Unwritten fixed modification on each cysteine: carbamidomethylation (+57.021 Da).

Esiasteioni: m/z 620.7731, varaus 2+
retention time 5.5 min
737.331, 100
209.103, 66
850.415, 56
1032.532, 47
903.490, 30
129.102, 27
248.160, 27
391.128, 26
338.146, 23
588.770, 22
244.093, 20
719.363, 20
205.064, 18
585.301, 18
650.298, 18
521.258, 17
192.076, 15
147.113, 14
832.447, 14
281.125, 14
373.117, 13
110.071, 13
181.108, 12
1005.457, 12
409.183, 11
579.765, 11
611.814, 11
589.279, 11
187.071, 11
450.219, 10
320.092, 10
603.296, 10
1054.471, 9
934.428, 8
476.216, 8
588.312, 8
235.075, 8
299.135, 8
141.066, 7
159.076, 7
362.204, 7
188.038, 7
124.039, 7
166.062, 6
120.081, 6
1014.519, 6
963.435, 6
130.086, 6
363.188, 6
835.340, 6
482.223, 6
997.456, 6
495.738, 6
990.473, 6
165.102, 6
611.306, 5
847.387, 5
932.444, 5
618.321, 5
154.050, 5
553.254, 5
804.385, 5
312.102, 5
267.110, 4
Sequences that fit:
* ADGM[Oxidation]ISEASDTK	0.99
PTMs: oxidation on M4 | Formula: C48H81N13O23S | Theoretical neutral mass: 1239.5289 Da | Mass error: +2.2 ppm | Cleavages seen: 10 of 11
Matched peaks: 129.102 -> y_1-H2O | 130.086 -> y_1-NH3 | 147.113 -> y_1 | 159.076 -> a_2 | 187.071 -> b_2 | 244.093 -> b_3 | 248.160 -> y_2 | 320.092 -> int. DGM[Oxidation] | 363.188 -> y_3 | 373.117 -> b_4-H2O | 391.128 -> b_4 | 450.219 -> y_4 | 521.258 -> y_5 | 588.770 -> precursor-CH4SO++ | 650.298 -> y_6 | 737.331 -> y_7 | 850.415 -> y_8 | 990.473 -> y_10-CH4SO | 997.456 -> y_9 | 1054.471 -> y_10
Probable co-eluting peptide: AHEALTQQSQK/2 at m/z 620.82, with 209.103 -> b_2 | 338.146 -> b_3 | 362.204 -> y_3 | 409.183 -> b_4 | 618.321 -> y_5 | 719.363 -> y_6 | 832.447 -> y_7 | 903.490 -> y_8 | 1032.532 -> y_9

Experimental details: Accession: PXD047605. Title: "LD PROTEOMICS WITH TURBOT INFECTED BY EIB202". Organism: Scophthalmus maximus. Recorded for this sample: material: liver lipid droplets; time: 48 hours post-injection; treatment: PBS injection (control). The digesting enzyme was trypsin. Acquired on Q Exactive HF with HCD.